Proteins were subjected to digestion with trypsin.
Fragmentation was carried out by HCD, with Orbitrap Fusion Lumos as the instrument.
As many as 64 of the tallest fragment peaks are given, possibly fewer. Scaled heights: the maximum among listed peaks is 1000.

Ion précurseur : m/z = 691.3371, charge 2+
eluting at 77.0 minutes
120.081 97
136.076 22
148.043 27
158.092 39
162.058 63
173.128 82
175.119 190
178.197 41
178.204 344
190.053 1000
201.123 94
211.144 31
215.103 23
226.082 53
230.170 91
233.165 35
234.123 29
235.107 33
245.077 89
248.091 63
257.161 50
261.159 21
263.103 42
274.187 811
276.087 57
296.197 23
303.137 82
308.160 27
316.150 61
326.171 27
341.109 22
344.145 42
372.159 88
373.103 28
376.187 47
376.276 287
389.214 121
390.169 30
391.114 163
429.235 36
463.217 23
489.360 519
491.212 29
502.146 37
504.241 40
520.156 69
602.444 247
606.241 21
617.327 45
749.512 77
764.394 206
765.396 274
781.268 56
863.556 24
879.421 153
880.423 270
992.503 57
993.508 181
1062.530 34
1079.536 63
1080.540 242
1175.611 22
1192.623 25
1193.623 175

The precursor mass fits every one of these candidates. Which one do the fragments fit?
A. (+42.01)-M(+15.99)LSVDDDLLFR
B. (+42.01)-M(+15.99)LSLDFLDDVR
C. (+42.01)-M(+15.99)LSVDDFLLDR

The answer is (+42.01)-M(+15.99)LSLDFLDDVR, option B. b and y ions that find a matching peak: 7 for A, 13 for B and 7 for C.

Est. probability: 0.99
Fragment assignments:
- 175.119: y(1)
- 274.187: y(2)
- 389.214: y(3)
- 504.241: y(4)
- 617.327: y(5)
- 764.394: y(6)
- 879.421: y(7)
- 992.503: y(8)
- 1079.536: y(9)
- 1192.623: y(10)
- 190.053: b(1)
- 303.137: b(2)
- 390.169: b(3)
- 158.092: y(1)-NH3
- 257.161: y(2)-NH3
- 326.171: b(3)-CH4SO
- 372.159: b(3)-H2O
- 162.058: a(1)
- 173.128: internal LS-CO
- 201.123: internal LS
- 215.103: internal DV
- 233.165: internal FL-CO
- 235.107: internal DF-CO
- 261.159: internal FL
- 263.103: internal DF
- 316.150: internal SLD
- 344.145: internal LDD
- 376.187: internal LDF
- 429.235: internal LSLD
- 463.217: internal SLDF
- 491.212: internal DFLD
- 120.081: immonium F